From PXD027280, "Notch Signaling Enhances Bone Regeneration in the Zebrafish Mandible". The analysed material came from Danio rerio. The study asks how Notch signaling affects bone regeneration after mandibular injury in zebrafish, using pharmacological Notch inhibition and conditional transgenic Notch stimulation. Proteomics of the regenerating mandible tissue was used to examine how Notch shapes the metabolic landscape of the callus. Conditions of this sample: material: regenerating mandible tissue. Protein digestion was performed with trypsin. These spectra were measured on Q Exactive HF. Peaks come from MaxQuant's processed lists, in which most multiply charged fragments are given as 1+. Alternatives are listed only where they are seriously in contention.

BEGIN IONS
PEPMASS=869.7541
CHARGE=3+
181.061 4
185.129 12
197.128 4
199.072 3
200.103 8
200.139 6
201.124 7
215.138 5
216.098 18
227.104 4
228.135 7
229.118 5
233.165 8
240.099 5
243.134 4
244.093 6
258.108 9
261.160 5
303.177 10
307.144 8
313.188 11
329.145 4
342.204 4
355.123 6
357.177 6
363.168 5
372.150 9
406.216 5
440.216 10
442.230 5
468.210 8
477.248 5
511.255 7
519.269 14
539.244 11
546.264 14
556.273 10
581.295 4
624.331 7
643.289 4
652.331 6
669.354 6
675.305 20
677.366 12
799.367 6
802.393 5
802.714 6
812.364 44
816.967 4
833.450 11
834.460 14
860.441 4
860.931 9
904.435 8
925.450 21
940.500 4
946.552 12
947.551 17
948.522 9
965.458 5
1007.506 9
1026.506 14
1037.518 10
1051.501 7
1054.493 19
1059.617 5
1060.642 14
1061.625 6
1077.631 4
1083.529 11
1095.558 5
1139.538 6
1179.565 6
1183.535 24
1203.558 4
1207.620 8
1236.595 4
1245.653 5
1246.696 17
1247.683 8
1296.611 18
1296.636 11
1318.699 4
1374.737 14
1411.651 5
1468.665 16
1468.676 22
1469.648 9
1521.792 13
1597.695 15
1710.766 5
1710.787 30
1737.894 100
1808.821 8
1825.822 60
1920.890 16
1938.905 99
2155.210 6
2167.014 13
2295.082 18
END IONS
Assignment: LAQENIIDLEGDLEELHENEQR (confidence 0.99)
Theoretical neutral mass: 2606.2460 Da; Precursor mass error: -2.1 ppm; Intensity explained: 54%; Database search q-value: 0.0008; Species: Danio rerio
Peak annotations: b(2) 185.129, internal AQ 200.103, internal NI-28 200.139, internal ID-28 201.124, internal LE-28 215.138, internal EN-28 216.098, internal NI 228.135, internal ID 229.118, internal QE-18 240.099, internal LE 243.134, internal EN 244.093, internal QE 258.108, y(2) 303.177, b(3) 313.188, internal AQE 329.145, internal IID 342.204, internal ENI 357.177, internal QEN 372.150, b(4) 442.230, b(5)-17 539.244, y(4) 546.264, b(5) 556.273, b(6)-17 652.331, b(6) 669.354, y(5) 675.305, y(13)^2+ 799.367, y(6) 812.364, y(7) 925.450, y(17)^2+ 1026.506, y(8) 1054.493, y(18)^2+ 1083.529, y(19)-17^2+ 1139.538, y(9) 1183.535, y(20)-17^2+ 1203.558, y(10) 1296.611, y(11) 1411.651, y(12) 1468.665, y(13) 1597.695, y(14) 1710.787, y(15) 1825.822, y(16)-18 1920.890, y(16) 1938.905, y(19) 2295.082